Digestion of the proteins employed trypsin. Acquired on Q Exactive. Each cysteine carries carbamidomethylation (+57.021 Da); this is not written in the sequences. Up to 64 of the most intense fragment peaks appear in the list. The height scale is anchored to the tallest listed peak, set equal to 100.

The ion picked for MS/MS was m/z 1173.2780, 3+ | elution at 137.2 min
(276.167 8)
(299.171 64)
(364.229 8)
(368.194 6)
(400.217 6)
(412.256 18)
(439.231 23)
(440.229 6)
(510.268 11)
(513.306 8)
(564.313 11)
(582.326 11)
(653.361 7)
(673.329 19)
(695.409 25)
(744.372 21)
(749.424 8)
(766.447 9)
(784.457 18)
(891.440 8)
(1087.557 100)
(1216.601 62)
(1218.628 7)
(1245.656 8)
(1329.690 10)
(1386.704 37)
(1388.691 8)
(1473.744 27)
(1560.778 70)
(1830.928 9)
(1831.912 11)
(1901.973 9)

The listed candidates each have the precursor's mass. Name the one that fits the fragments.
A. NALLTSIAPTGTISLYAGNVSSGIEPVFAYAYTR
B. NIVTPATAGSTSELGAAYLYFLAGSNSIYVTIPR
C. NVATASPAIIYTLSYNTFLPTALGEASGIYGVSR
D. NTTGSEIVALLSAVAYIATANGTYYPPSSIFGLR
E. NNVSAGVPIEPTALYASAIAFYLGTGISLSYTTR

Pick A, NALLTSIAPTGTISLYAGNVSSGIEPVFAYAYTR.

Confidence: almost certain, 99%
Peak identities:
m/z 1087.56: y9
m/z 1560.78: y14
m/z 299.17: b3
m/z 1216.60: y10
m/z 1386.70: y12
m/z 1473.74: y13
m/z 695.41: b7-18
m/z 439.23: y3
m/z 744.37: y6
m/z 673.33: y5
m/z 412.26: b4
m/z 784.46: b8
m/z 582.33: b6-18
m/z 510.27: y4
m/z 1329.69: y11
m/z 766.45: b8-18
m/z 1830.93: y17
m/z 513.31: b5
m/z 891.44: y7
m/z 276.17: y2